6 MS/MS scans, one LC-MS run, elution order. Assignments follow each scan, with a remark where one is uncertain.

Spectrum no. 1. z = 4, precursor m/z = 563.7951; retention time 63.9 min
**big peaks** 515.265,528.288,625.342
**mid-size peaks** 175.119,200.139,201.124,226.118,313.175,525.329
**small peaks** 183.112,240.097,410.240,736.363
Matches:
1) EVAKT[Phospho]PQKPQLAQQPPQQR: 60%
Annotation:
m/z 625.34: y5
m/z 528.29: y4
m/z 313.18: y5 2+
m/z 175.12: y1
m/z 201.12: a2
m/z 226.12: PQ internal
m/z 200.14: AK internal
m/z 410.24: b4-H2O
m/z 736.36: y6-NH3

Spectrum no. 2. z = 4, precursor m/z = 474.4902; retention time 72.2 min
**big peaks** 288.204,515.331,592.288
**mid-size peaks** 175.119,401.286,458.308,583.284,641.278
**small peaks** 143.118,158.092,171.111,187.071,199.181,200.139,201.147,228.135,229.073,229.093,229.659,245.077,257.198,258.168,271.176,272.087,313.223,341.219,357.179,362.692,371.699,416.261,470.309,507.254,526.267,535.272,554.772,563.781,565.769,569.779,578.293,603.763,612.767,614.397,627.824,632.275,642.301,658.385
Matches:
1) FRY[Phospho]RT[Phospho]NIIGVNILR: 60%
2) FRY[Phospho]RT[Phospho]NIIVGNILR: 15%
The order of two neighbouring residues is in doubt.
Annotation for the first candidate:
m/z 515.33: y4
m/z 592.29: b9-H3PO4 2+
m/z 288.20: y2
m/z 175.12: y1
m/z 641.28: b9 2+
m/z 401.29: y3
m/z 563.78: b8-H3PO4 2+
m/z 228.14: NI internal
m/z 143.12: IG-CO internal
m/z 201.15: y3 2+
m/z 271.18: y2-NH3
m/z 258.17: y4 2+
m/z 612.77: b8 2+
m/z 158.09: y1-NH3
m/z 632.28: b9-H2O 2+
m/z 200.14: NI-CO internal
m/z 603.76: b8-H2O 2+
m/z 614.40: y5
m/z 171.11: IG internal
m/z 341.22: NII internal

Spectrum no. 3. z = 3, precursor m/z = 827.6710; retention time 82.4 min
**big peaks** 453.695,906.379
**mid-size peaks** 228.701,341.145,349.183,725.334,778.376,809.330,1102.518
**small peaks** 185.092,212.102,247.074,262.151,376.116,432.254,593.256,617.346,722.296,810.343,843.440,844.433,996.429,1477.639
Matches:
1) MDELEKYSSES[Phospho]PVPSEEDSSR: 75%
2) MDELEKYSS[Phospho]ESPVPSEEDSSR: 20%
The site of the modification is ambiguous.
Taxon: Caenorhabditis elegans
Annotation for the first candidate:
m/z 906.38: y8
m/z 453.70: y8 2+
m/z 809.33: y7
m/z 1102.52: y10
m/z 349.18: y3
m/z 376.12: b3
m/z 722.30: y6
m/z 247.07: b2
m/z 1477.64: b13-H3PO4
m/z 262.15: y2
m/z 593.26: y5
m/z 996.43: b8
m/z 185.09: PS internal

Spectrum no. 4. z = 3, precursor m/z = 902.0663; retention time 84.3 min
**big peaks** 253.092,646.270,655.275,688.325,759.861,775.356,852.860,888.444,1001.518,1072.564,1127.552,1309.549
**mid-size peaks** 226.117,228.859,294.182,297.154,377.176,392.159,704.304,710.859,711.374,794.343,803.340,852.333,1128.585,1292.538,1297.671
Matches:
1) DHDQERQETST[Phospho]PQAILSPVDSDR: 55%
2) DHDQERQETS[Phospho]TPQAILSPVDSDR: 20%
3) DHDQERQET[Phospho]STPQAILSPVDSDR: 10%
The site of the modification is ambiguous.
Taxon: Caenorhabditis elegans
Annotation for the first candidate:
m/z 888.44: y8
m/z 775.36: y7
m/z 1001.52: y9
m/z 655.28: b11-H3PO4 2+
m/z 1309.55: b11-H3PO4
m/z 688.33: y6
m/z 253.09: b2
m/z 1072.56: y10
m/z 377.18: y3
m/z 852.33: b14 2+
m/z 1297.67: y12
m/z 297.15: PQA internal
m/z 803.34: b14-H3PO4 2+
m/z 226.12: PQ internal

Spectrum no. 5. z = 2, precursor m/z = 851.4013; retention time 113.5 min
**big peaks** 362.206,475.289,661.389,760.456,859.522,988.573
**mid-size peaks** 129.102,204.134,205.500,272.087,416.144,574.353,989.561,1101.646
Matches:
1) SGSS[Phospho]DSLEVVSVISAGK: 55%
2) SGS[Phospho]SDSLEVVSVISAGK: 30%
3) S[Phospho]GSSDSLEVVSVISAGK: 10%
The site of the modification is ambiguous.
Taxon: Caenorhabditis elegans
Annotation for the first candidate:
m/z 362.21: y4
m/z 661.39: y7
m/z 988.57: y10
m/z 859.52: y9
m/z 760.46: y8
m/z 475.29: y5
m/z 574.35: y6
m/z 204.13: y2
m/z 1101.65: y11
m/z 416.14: b5-H3PO4
m/z 129.10: y1-H2O

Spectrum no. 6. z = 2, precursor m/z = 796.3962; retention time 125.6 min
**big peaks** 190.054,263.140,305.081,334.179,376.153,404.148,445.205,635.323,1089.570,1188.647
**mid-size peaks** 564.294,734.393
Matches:
1) [Acetyl]-M[Oxidation]DVPSSSNVTGRRK: 60%
Annotation:
m/z 305.08: b2
m/z 404.15: b3
m/z 190.05: b1
m/z 1188.65: y11
m/z 376.15: a3

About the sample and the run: Derived from Caenorhabditis elegans. Recorded for this sample: material: whole animals, neuronal proteins labelled by TurboID; genotype: pan-neuronal pkc-1(A160E) gain of function; pan-neuronal TurboID; time: young adult; extract: streptavidin-enriched proteins, phosphopeptides. Proteins were proteolysed with trypsin. Precursors were fragmented using HCD; instrument: Q Exactive HF.